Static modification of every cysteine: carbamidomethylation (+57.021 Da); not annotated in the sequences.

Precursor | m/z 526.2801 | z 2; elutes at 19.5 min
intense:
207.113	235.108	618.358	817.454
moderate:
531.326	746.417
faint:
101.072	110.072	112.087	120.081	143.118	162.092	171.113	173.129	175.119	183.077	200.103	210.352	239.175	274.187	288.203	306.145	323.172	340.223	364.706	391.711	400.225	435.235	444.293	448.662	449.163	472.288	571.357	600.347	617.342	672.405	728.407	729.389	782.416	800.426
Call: SFAQSSGLVR (confidence 99%)
Elemental formula: C45H74N14O15; Error: -0.2 ppm; Intensity explained: 85%; Source protein: Zinc finger protein with KRAB and SCAN domains 8 (ZKSCAN8, Q15776); Species: Homo sapiens; Neutral mass: 1050.546 Da
Ion assignments:
| m/z | ion |
|---|---|
| 101.072 | immonium Q |
| 112.087 | immonium R-NH3 |
| 120.081 | immonium F |
| 143.118 | internal-GL-CO |
| 171.113 | internal-GL |
| 175.119 | y1 |
| 200.103 | internal-AQ |
| 207.113 | a2 |
| 235.108 | b2 |
| 274.187 | y2 |
| 306.145 | b3 |
| 364.706 | y7-H2O++ |
| 400.225 | y8-H2O++ |
| 444.293 | y4 |
| 531.326 | y5 |
| 600.347 | y6-H2O |
| 618.358 | y6 |
| 728.407 | y7-H2O |
| 729.389 | y7-NH3 |
| 746.417 | y7 |
| 800.426 | y8-NH3 |
| 817.454 | y8 |

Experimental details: Biological source: Homo sapiens. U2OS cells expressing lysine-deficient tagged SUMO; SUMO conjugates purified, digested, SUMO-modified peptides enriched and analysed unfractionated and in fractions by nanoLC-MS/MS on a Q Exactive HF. Sample details: strain: U2OS; material: cells; method: Q Exactive HF; fraction: F5. Proteins were digested with trypsin. The spectra were recorded with HCD fragmentation.